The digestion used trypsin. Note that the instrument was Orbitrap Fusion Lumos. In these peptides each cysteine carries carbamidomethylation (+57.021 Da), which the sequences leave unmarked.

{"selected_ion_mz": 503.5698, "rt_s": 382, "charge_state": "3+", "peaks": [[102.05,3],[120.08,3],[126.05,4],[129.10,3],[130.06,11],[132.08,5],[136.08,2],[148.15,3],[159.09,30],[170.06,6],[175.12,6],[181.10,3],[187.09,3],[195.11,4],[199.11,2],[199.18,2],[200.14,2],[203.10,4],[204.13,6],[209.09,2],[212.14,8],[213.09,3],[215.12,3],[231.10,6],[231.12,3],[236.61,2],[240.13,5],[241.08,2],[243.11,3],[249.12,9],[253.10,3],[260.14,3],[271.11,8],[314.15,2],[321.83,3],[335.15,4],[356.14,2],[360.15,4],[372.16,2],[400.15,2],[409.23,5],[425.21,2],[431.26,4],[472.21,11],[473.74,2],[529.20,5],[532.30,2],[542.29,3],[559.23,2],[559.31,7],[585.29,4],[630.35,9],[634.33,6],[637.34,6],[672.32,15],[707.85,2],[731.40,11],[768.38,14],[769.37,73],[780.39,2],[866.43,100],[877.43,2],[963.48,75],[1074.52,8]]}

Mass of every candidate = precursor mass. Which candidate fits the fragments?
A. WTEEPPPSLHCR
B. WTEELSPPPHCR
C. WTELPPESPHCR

A, that is, WTEEPPPSLHCR. Per candidate, the matched b and y ions number 9 for A, 5 for B and 4 for C.

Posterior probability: 0.99
Fragment annotation:
m/z 102.05: imm(E)
m/z 159.09: imm(W)
m/z 175.12: y1
m/z 195.11: internal-PP
m/z 203.10: internal-TE-CO
m/z 213.09: internal-TE-H2O
m/z 231.10: internal-TE
m/z 236.61: y3++
m/z 260.14: a2
m/z 335.15: y2
m/z 356.14: internal-EEP
m/z 425.21: y7-NH3++
m/z 472.21: y3
m/z 585.29: y4
m/z 672.32: y5
m/z 769.37: y6
m/z 866.43: y7
m/z 963.48: y8